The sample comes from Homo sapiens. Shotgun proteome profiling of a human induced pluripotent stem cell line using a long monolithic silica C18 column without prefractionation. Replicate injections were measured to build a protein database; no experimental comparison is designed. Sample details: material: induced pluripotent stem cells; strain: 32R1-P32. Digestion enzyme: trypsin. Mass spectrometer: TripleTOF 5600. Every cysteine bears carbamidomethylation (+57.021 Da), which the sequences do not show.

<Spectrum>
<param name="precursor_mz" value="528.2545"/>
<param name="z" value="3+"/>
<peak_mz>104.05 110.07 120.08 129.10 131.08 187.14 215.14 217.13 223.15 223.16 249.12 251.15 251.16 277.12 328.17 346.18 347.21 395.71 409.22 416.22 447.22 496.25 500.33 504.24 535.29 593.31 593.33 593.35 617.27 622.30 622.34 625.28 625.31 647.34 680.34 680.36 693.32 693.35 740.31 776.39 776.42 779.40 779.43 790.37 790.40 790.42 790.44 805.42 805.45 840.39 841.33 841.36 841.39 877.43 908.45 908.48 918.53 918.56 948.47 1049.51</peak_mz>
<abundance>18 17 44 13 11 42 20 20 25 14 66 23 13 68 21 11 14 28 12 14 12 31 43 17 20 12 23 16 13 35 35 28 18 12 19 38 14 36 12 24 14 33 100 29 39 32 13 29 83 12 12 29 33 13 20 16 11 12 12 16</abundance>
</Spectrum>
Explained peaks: y3 +TAR = 347.21 | y5 +ST = 535.29 | y6 +S = 622.30 | y7 +A = 693.35 | y8 +P = 790.40 | y8(2+) = 395.71 | y9 +S = 877.43 | y10 +A = 948.47 | y11 +T = 1049.51 | b6-H2O = 617.27 | a2 = 131.08 | imm(M) = 104.05 | imm(F) = 120.08
Best hit: SAMPFTASPASSTTAR
How sure: 99%
Alternatives: none close
Formula: C66H107N19O24S; Calculated mass: 1581.7457 Da; Matched intensity: 20%; Bonds covered: 8 of 15; Source protein: PDZ and LIM domain protein 1 (PDLIM1, O00151); Residues: 123-138